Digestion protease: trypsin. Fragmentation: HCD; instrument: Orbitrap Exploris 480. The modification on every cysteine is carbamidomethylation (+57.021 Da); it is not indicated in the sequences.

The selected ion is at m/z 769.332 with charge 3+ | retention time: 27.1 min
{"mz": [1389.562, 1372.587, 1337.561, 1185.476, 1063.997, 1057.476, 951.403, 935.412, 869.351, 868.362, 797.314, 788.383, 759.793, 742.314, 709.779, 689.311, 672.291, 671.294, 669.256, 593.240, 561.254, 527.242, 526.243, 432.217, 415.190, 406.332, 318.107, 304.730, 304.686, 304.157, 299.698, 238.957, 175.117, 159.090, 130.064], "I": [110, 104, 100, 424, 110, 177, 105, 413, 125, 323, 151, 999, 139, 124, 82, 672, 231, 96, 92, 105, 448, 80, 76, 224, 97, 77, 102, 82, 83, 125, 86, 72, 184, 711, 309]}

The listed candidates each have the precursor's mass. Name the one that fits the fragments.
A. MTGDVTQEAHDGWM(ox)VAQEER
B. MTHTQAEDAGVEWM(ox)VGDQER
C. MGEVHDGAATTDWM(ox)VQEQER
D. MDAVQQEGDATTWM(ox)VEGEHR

MGEVHDGAATTDWM(ox)VQEQER, choice C. Looking at matched b and y ions, we get 5 for A, 3 for B, 15 for C and 2 for D.

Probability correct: 99%
Assignments: 159.090 imm(W); 175.117 y1; 304.157 y2; 318.107 b3; 415.190 y3-NH3; 432.217 y3; 561.254 y4; 593.240 b12++; 669.256 b6; 671.294 y5-H2O; 672.291 y5-NH3; 689.311 y5; 759.793 b14++; 788.383 y6; 797.314 b8; 868.362 b9; 935.412 y7; 1185.476 b12; 1337.561 y10